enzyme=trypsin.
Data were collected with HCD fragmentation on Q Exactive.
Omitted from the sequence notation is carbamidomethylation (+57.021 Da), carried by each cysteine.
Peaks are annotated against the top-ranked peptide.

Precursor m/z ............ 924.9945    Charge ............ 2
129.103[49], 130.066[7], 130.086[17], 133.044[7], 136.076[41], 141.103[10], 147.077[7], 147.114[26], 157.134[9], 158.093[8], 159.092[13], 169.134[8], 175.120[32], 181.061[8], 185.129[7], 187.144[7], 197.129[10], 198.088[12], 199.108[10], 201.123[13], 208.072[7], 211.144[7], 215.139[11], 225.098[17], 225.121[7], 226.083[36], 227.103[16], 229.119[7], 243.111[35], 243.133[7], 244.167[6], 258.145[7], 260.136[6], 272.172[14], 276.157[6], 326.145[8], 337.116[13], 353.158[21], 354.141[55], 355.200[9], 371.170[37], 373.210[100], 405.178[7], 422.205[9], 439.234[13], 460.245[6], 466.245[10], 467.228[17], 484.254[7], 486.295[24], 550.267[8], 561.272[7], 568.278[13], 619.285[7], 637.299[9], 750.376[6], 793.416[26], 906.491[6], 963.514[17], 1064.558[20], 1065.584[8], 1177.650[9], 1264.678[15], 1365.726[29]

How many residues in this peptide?
Peptide length = 17 residues.

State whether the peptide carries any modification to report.
No, nothing to report.

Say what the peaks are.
[(147.114, "y1 +K"), (276.157, "y2 +E"), (373.210, "y3 +P"), (486.295, "y4 +L"), (793.416, "y7 +GSY"), (906.491, "y8 +I"), (963.514, "y9 +G"), (1064.558, "y10 +T"), (1177.650, "y11 +I"), (1264.678, "y12 +S"), (1365.726, "y13 +T"), (243.111, "b2 +QN"), (371.170, "b3 +Q"), (484.254, "b4 +I"), (129.103, "y1-H2O"), (130.086, "y1-NH3"), (258.145, "y2-H2O"), (355.200, "y3-H2O"), (225.098, "b2-H2O"), (226.083, "b2-NH3"), (353.158, "b3-H2O"), (354.141, "b3-NH3"), (466.245, "b4-H2O"), (467.228, "b4-NH3"), (568.278, "b5-NH3"), (187.144, "int(IT-CO)"), (197.129, "int(IT-H2O)"), (199.108, "int(PE-CO)"), (201.123, "int(SI)"), (211.144, "int(LP)"), (215.139, "int(IT)"), (227.103, "int(PE)"), (136.076, "imm. Y")]

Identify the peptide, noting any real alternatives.
  QNQITSITGIGSYLPEK 99%

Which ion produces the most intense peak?
For m/z 373.210, the assignment is y3: the last 3 residues (PEK), charge 1+.

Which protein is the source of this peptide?
Beta-ketoacyl-[acyl-carrier-protein] synthase III (fabH, Q1PYH3, Kuenenia stuttgartiensis), residues 10 to 26.